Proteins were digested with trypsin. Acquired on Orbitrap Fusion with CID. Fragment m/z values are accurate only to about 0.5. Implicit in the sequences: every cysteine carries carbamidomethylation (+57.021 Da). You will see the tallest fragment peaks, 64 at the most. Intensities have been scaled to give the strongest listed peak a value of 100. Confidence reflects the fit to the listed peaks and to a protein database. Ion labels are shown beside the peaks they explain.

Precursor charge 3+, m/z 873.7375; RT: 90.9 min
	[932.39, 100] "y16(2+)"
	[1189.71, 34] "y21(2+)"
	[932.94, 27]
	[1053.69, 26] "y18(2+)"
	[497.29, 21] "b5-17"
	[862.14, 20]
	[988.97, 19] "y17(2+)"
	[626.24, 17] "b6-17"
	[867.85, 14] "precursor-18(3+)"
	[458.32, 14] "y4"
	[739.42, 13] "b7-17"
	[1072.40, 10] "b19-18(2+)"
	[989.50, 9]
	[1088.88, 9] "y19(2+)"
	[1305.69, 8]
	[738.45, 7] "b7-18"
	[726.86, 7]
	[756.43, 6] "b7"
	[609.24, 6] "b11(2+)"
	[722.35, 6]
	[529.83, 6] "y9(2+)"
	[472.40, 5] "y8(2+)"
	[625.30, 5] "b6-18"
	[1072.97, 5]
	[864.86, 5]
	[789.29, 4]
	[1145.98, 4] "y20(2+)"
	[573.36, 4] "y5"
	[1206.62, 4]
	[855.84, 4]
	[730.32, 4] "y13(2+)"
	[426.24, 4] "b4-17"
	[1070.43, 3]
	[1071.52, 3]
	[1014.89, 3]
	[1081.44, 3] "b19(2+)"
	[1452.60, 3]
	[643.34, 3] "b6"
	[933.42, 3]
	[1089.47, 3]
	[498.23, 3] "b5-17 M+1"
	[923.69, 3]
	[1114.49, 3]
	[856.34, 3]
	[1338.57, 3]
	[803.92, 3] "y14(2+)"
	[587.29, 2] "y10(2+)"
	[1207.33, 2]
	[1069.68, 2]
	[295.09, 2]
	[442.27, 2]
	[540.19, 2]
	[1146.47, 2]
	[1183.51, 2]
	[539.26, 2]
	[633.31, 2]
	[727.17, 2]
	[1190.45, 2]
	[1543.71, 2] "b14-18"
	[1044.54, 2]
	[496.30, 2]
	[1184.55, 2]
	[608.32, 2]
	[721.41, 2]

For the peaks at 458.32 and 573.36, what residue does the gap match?
Between the peaks lies a gap of 115.04, matching aspartate (D), for which the residue mass is 115.03.

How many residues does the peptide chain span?
Residues: 23.

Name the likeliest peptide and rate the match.
1) QLSNAELPCFGNDDDRVDDLAVR | 99%

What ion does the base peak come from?
The signal at m/z 932.39 is annotated y16(2+): the last 16 residues (PCFGNDDDRVDDLAVR), charge 2+.

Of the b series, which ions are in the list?
b6, b7, b11 and b19.

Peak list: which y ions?
y4, y5, y8, y9, y10, y13, y14, y16, y17, y18, y19, y20 and y21.

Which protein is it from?
formate C-acetyltransferase (AB1Y20_021659, A0AB34JJA9), residues 555 to 577.